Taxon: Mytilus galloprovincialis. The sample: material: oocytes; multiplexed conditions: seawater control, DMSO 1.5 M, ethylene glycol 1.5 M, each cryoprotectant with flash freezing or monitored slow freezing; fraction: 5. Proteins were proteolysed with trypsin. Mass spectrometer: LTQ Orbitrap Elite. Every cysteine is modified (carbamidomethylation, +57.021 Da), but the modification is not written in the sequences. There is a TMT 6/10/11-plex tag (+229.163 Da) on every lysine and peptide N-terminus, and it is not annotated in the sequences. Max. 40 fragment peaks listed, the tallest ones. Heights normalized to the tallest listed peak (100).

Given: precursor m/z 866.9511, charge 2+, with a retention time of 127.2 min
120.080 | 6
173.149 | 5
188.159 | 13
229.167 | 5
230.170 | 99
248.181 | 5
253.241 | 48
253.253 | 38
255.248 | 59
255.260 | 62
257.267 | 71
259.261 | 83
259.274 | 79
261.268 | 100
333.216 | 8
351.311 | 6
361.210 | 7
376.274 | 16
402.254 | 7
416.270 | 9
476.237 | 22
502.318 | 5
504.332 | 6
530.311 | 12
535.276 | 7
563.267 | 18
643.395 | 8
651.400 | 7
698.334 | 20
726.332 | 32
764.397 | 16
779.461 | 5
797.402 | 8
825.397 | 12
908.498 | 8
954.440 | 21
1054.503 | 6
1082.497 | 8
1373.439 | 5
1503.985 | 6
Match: MDSYVEQFQK (near certain)
Modified residues: only the fixed ones
Formula: C72[13C]8H123N15[15N]2O23S
Calculated monoisotopic mass: 1731.8908 Da
Error: -1.8 ppm
Matched intensity: 33%
Protein: fumarate hydratase (MGAL_10B058932, A0A8B6CSE8)
Location: 84-93
Precursor neutral mass: 1731.888 Da
Explained peaks: 230.170 is whole tag, 726.332 is b4, 476.237 is b2, 954.440 is b6, 698.334 is a4, 563.267 is b3, 376.274 is y1, 825.397 is b5, 908.498 is y5, 1082.497 is b7, 333.216 is a1, 797.402 is a5, 651.400 is y3, 535.276 is a3, 361.210 is b1, 504.332 is y2, 1054.503 is a7, 120.080 is imm F, 779.461 is y4